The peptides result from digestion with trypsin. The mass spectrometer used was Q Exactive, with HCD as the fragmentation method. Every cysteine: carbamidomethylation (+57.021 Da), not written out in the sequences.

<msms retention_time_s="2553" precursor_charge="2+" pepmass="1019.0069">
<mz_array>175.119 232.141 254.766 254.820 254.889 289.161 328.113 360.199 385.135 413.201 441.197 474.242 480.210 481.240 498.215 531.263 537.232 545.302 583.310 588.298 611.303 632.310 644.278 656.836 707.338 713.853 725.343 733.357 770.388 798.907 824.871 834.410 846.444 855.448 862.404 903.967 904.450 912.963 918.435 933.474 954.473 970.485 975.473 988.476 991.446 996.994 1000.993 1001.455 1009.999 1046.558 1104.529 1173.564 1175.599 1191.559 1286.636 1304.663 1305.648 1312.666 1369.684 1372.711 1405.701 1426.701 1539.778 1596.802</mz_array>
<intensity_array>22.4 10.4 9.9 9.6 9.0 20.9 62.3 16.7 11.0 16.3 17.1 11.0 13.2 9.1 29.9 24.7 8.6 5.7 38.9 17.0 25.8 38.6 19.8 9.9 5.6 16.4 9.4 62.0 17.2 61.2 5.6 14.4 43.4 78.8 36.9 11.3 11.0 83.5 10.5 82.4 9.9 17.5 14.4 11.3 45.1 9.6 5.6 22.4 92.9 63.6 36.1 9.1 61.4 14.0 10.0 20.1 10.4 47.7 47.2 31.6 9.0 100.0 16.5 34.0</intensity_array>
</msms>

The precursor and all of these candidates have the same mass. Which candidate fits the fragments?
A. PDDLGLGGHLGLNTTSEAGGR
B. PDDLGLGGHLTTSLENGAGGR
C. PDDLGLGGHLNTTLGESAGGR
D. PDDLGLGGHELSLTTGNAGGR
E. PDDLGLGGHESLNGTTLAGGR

The answer is D, PDDLGLGGHELSLTTGNAGGR. A count of matched b and y ions gives 25 for A, 27 for B, 25 for C, 35 for D and 28 for E.

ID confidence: 99%
Marked peaks:
- y1, 175.119
- y2, 232.141
- y3, 289.161
- y4, 360.199
- y5, 474.242
- y6, 531.263
- y7, 632.310
- y8, 733.357
- y9, 846.444
- y10, 933.474
- y11, 1046.558
- y12, 1175.599
- y12++, 588.298
- y13, 1312.666
- y13++, 656.836
- y14, 1369.684
- y15, 1426.701
- y15++, 713.853
- y16, 1539.778
- y16++, 770.388
- y17, 1596.802
- y17++, 798.907
- y18++, 855.448
- y19++, 912.963
- y20++, 970.485
- b3, 328.113
- b4, 441.197
- b5, 498.215
- b6, 611.303
- b8, 725.343
- b9, 862.404
- b10, 991.446
- b11, 1104.529
- b12, 1191.559
- b14, 1405.701
- y19-H2O++, 903.967
- y19-NH3++, 904.450
- b5-H2O, 480.210
- b8-H2O, 707.338
- b12-H2O, 1173.564
- b13-H2O, 1286.636
- a4, 413.201
- a6, 583.310
- a9, 834.410
- prec-H2O++, 1009.999